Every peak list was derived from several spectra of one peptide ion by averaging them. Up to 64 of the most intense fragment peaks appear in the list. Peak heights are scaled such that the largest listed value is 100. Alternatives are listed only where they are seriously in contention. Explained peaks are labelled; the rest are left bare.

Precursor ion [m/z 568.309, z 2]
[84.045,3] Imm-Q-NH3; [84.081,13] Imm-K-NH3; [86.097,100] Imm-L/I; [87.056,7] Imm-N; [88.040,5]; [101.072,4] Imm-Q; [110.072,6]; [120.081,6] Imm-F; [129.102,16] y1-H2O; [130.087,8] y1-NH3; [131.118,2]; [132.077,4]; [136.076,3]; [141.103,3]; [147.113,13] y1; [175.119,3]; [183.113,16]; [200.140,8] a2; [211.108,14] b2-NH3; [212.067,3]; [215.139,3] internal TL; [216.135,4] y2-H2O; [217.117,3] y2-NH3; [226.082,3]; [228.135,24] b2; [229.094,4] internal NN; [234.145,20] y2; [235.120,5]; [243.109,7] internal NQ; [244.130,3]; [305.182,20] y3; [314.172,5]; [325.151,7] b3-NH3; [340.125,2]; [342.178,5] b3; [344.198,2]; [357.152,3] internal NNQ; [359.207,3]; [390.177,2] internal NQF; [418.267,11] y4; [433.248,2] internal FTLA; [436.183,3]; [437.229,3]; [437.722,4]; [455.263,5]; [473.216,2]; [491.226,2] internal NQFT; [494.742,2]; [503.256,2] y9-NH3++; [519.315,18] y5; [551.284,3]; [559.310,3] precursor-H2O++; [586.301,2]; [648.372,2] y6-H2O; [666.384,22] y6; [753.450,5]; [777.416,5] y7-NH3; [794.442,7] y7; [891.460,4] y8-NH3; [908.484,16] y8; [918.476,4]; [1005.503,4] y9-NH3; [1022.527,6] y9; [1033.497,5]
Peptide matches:
#1 LNNQFTLASK 99%
Modified residues: none; Calculated mass: 1134.6033 Da

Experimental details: The sample was sourced from Escherichia coli. Fragmentation was done with HCD.